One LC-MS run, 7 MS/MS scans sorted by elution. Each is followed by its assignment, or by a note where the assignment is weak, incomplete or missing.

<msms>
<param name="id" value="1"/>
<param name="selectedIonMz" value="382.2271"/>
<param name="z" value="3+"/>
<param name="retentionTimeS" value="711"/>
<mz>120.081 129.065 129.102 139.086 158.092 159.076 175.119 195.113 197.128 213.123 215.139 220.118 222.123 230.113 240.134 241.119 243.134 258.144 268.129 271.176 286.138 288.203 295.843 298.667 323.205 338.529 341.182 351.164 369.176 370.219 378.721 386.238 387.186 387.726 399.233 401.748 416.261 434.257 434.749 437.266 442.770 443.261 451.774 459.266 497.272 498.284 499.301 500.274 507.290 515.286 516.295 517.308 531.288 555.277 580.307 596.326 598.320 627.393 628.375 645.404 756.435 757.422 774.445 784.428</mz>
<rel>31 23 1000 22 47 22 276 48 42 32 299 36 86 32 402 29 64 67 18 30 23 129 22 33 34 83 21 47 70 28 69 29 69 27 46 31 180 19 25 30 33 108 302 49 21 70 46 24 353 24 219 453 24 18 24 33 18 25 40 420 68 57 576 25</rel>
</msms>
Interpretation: LEKEKTQLR 99%
PTMs: none
Monoisotopic mass: 1143.6612 Da
Mass error: -1.5 ppm
Explained intensity: 69%
Bond coverage: 8 of 8
Stretches of unproven order: none
Assigned peaks: y1-NH3+ 158.092 | y1+ 175.119 | a2+ 215.139 | internal TQ 230.113 | internal EK-H2O 240.134 | b2+ 243.134 | internal EK 258.144 | y2-NH3+ 271.176 | y2+ 288.203 | y5++ 323.205 | internal EKE-H2O 369.176 | y6-H2O++ 378.721 | internal KEK 386.238 | internal EKE 387.186 | y6++ 387.726 | y3-NH3+ 399.233 | y3+ 416.261 | y7-H2O++ 442.770 | y7-NH3++ 443.261 | y7++ 451.774 | y4-H2O+ 499.301 | b4+ 500.274 | y8-H2O++ 507.290 | internal EKEK 515.286 | y8++ 516.295 | y4+ 517.308 | y5-H2O+ 627.393 | y5+ 645.404 | y6-H2O+ 756.435 | y6-NH3+ 757.422 | y6+ 774.445

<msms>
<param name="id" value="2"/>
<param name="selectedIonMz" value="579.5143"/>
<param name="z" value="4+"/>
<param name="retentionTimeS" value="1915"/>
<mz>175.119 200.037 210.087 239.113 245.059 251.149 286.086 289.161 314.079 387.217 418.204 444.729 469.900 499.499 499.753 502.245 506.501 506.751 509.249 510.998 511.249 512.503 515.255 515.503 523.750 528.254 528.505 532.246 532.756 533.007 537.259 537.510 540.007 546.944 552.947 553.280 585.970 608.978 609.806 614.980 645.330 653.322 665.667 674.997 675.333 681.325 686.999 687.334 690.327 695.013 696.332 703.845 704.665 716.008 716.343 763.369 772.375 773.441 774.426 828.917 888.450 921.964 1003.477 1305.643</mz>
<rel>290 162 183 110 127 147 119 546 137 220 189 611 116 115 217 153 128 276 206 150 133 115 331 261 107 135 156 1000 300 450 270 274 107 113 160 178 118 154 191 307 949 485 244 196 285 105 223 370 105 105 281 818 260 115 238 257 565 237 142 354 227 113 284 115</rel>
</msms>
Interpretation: AS(ph)SM(ox)SVLHTSSKDDKLNENR 55% or ASS(ph)M(ox)SVLHTSSKDDKLNENR 35%
Assigned peaks (best match): y1+ 175.119 | internal HT 239.113 | internal LH 251.149 | y2+ 289.161 | y6++ 387.217 | y3+ 418.204 | y7++ 444.729 | y8++ 502.245 | y13+++ 515.255 | y4+ 532.246 | y14+++ 552.947 | y14+++ isotope 553.280 | y15+++ 585.970 | y10++ 609.806 | y16+++ 614.980 | y5+ 645.330 | y11++ 653.322 | y12++ 703.845 | y13-H2O++ 763.369 | y13++ 772.375 | y14++ 828.917 | y7+ 888.450 | y16++ 921.964 | y8+ 1003.477 | y11+ 1305.643

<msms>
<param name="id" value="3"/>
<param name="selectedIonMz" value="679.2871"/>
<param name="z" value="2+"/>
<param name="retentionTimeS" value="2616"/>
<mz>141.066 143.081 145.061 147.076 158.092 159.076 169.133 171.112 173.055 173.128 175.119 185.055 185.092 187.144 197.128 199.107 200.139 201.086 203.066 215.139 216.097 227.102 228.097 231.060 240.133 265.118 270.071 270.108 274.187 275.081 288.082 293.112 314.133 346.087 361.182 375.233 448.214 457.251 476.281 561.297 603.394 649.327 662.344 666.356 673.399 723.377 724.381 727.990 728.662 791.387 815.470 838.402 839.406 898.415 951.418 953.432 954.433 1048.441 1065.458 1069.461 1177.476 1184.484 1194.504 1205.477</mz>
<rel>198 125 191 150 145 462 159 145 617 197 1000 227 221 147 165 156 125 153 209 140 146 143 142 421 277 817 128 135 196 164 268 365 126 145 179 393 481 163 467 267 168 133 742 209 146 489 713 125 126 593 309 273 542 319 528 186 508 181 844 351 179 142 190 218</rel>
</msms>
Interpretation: YENC(cam)ETISGER 99%
PTMs: carbamidomethylation on C4
Monoisotopic mass: 1356.5616 Da
Mass error: -1.4 ppm
Explained intensity: 35%
Bond coverage: 9 of 10
Stretches of unproven order: G9-E10
Assigned peaks: y1-NH3+ 158.092 | y1+ 175.119 | a2+ 265.118 | b2+ 293.112 | y3+ 361.182 | y4+ 448.214 | y5+ 561.297 | y6+ 662.344 | y7+ 791.387 | y8+ 951.418 | y9-NH3+ 1048.441 | y9+ 1065.458 | y10-NH3+ 1177.476 | y10+ 1194.504

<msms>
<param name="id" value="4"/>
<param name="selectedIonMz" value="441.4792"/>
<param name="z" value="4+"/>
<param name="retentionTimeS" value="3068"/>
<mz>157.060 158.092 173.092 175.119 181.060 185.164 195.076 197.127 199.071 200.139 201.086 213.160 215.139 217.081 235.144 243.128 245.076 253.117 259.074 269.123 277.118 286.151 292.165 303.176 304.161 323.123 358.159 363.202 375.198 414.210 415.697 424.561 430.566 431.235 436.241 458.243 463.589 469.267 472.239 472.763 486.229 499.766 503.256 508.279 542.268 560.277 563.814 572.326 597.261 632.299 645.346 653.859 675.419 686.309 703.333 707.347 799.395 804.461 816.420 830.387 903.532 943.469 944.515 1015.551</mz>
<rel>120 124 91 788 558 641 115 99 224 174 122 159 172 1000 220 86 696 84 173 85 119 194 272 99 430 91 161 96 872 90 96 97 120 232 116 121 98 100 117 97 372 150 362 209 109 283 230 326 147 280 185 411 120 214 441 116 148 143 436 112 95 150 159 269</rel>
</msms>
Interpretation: EDLVYQAKLAEQAER 99%
PTMs: none
Monoisotopic mass: 1761.8897 Da
Mass error: -1.2 ppm
Explained intensity: 59%
Bond coverage: 11 of 14
Stretches of unproven order: E1-D2, V4-Q6
Assigned peaks: y1-NH3+ 158.092 | internal AE-CO 173.092 | y1+ 175.119 | internal LV-CO 185.164 | internal AK 200.139 | internal AE 201.086 | internal LV 213.160 | a2+ 217.081 | y4-H2O++ 243.128 | b2+ 245.076 | y2-H2O+ 286.151 | y2+ 304.161 | b3+ 358.159 | y3+ 375.198 | y8++ 472.763 | y4-NH3+ 486.229 | y9-NH3++ 499.766 | y4+ 503.256 | y9++ 508.279 | y5+ 632.299 | y6-NH3+ 686.309 | y6+ 703.333 | y7-NH3+ 799.395 | y7+ 816.420 | y8+ 944.515 | y9+ 1015.551

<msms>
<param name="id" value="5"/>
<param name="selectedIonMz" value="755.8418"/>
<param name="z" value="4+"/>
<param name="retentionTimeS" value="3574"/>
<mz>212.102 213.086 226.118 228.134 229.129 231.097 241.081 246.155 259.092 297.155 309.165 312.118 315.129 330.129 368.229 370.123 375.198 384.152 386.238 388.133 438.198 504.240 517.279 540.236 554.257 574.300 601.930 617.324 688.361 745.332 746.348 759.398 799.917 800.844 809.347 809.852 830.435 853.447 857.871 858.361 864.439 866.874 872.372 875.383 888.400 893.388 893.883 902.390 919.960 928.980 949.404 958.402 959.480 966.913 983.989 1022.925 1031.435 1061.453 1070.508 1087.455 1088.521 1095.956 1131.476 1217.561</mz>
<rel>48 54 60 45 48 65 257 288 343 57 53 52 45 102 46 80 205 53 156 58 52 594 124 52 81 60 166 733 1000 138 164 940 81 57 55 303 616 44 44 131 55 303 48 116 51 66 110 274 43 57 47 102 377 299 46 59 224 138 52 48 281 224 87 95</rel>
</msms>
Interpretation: SVKAMGGDEGEKEGNENAEEEAAAIEEAR 99%
PTMs: none
Monoisotopic mass: 3019.3313 Da
Mass error: +2.3 ppm
Explained intensity: 91%
Bond coverage: 20 of 28
Stretches of unproven order: S1-A4, G7-D8, G10-E11, K12-N15
Assigned peaks: y2-NH3+ 229.129 | internal EE-CO 231.097 | internal EE-H2O 241.081 | y2+ 246.155 | internal EE 259.092 | y5++ 309.165 | internal AEE-H2O 312.118 | internal ENA 315.129 | internal AEE 330.129 | b4-H2O+ 368.229 | internal EEE-H2O 370.123 | y3+ 375.198 | b4+ 386.238 | internal EEE 388.133 | b9++ 438.198 | y4+ 504.240 | b5+ 517.279 | b16+++ 540.236 | b6+ 574.300 | b18+++ 601.930 | y5+ 617.324 | y6+ 688.361 | b15++ 745.332 | b8+ 746.348 | y7+ 759.398 | b16-H2O++ 800.844 | b16++ 809.852 | y8+ 830.435 | b17-H2O++ 857.871 | b9-NH3+ 858.361 | b17++ 866.874 | b9+ 875.383 | b18-H2O++ 893.388 | b18-NH3++ 893.883 | b18++ 902.390 | b28+++ 949.404 | b19-NH3++ 958.402 | y9+ 959.480 | b19++ 966.913 | b20-NH3++ 1022.925 | b20++ 1031.435 | b11+ 1061.453 | y10-H2O+ 1070.508 | y10+ 1088.521 | b21++ 1095.956 | b22++ 1131.476 | y11+ 1217.561

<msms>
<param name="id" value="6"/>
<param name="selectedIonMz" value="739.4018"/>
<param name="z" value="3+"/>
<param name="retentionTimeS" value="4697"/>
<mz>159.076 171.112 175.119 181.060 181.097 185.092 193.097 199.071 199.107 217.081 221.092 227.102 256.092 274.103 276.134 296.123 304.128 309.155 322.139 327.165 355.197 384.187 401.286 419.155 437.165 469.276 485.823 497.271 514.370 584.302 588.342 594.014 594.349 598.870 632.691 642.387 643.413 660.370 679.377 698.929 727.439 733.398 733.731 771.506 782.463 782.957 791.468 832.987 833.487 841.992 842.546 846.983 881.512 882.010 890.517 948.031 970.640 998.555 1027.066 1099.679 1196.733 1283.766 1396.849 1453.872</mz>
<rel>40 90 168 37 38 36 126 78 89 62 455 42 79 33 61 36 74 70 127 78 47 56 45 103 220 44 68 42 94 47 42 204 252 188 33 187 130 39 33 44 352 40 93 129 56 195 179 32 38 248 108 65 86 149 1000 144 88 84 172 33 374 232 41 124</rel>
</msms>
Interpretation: YGTDPTQGLSPEKAKEILLR 99%
PTMs: none
Monoisotopic mass: 2215.1848 Da
Mass error: -0.6 ppm
Explained intensity: 89%
Bond coverage: 18 of 19
Stretches of unproven order: none
Assigned peaks: internal GT 159.076 | internal GL 171.112 | y1+ 175.119 | internal PT-H2O 181.097 | internal SP 185.092 | a2+ 193.097 | internal TD-H2O 199.071 | internal PT 199.107 | internal TD 217.081 | b2+ 221.092 | internal PE 227.102 | internal GTD-H2O 256.092 | internal GTD 274.103 | b3-H2O+ 304.128 | internal PTQ-H2O 309.155 | b3+ 322.139 | internal PTQ 327.165 | internal PEK 355.197 | internal PTQG 384.187 | y3+ 401.286 | b4-H2O+ 419.155 | b4+ 437.165 | y8++ 485.823 | internal PTQGL 497.271 | y4+ 514.370 | internal PTQGLS 584.302 | y10++ 598.870 | y11++ 642.387 | y5+ 643.413 | y12++ 698.929 | y13++ 727.439 | precursor-H2O+++ 733.398 | precursor-NH3+++ 733.731 | y6+ 771.506 | y14-H2O++ 782.463 | y14-NH3++ 782.957 | y14++ 791.468 | y15-H2O++ 832.987 | y15-H2O++ isotope 833.487 | y15++ 841.992 | y7+ 842.546 | y16-H2O++ 881.512 | y16-NH3++ 882.010 | y16++ 890.517 | y17++ 948.031 | y8+ 970.640 | y18++ 998.555 | y19++ 1027.066 | y9+ 1099.679 | y10+ 1196.733 | y11+ 1283.766 | y12+ 1396.849 | y13+ 1453.872

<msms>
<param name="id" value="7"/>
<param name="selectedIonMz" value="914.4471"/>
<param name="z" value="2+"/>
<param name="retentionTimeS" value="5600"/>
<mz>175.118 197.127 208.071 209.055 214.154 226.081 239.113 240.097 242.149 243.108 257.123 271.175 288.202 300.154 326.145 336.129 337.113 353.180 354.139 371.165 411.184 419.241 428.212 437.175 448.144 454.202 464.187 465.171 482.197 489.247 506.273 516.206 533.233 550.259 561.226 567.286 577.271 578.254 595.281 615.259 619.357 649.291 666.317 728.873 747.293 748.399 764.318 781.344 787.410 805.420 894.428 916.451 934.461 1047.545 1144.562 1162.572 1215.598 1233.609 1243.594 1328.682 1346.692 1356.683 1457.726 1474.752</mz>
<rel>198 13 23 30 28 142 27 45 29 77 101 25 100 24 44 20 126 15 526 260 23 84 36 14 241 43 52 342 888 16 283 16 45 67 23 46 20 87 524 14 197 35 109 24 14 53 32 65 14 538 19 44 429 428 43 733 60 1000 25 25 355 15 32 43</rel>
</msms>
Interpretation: (pyro)-QNQQLADLEGEISMLR 99%
PTMs: cyclisation to pyroglutamate on the N-terminus
Monoisotopic mass: 1826.8833 Da
Mass error: -2.0 ppm
Explained intensity: 93%
Bond coverage: 14 of 15
Stretches of unproven order: Q1-N2
Assigned peaks: y1+ 175.118 | b2-H2O+ 208.071 | b2-NH3+ 209.055 | internal QL-CO 214.154 | b2+ 226.081 | internal QL 242.149 | internal NQ 243.108 | internal QQ 257.123 | y2-NH3+ 271.175 | y2+ 288.202 | internal LAD 300.154 | a3+ 326.145 | b3-H2O+ 336.129 | b3-NH3+ 337.113 | b3+ 354.139 | internal NQQ 371.165 | y3+ 419.241 | internal QLAD 428.212 | a4+ 454.202 | b4-H2O+ 464.187 | b4-NH3+ 465.171 | b4+ 482.197 | y4-NH3+ 489.247 | y4+ 506.273 | a5+ 567.286 | b5-H2O+ 577.271 | b5-NH3+ 578.254 | b5+ 595.281 | y5+ 619.357 | b6-NH3+ 649.291 | b6+ 666.317 | y13-H2O++ 728.873 | y6+ 748.399 | b7-NH3+ 764.318 | b7+ 781.344 | y7-H2O+ 787.410 | y7+ 805.420 | b8+ 894.428 | y8-H2O+ 916.451 | y8+ 934.461 | y9+ 1047.545 | y10-H2O+ 1144.562 | y10+ 1162.572 | y11-H2O+ 1215.598 | y11+ 1233.609 | y12-H2O+ 1328.682 | y12+ 1346.692 | y13-NH3+ 1457.726 | y13+ 1474.752

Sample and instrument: Species in the dataset: Homo sapiens and Doryteuthis pealeii. The study examines how extensive ADAR-mediated RNA editing (protein recoding) in the squid Doryteuthis pealeii reshapes the proteome, covering protein abundance, stability, subcellular localization, post-translational modifications and enzyme activity. It uses multi-protease abundance proteomics, phosphoproteomics and solvent-shift assays, with follow-up functional work on edited variants of the E3 ligase MARCHF5. Multi-protease digestion for abundance proteomics, phosphopeptide enrichment, and solvent-shift protein stability assays; LC-MS/MS on an Orbitrap Exploris 480. The peptides result from digestion with trypsin. For these measurements the instrument was Orbitrap Exploris 480 and fragmentation was done by HCD.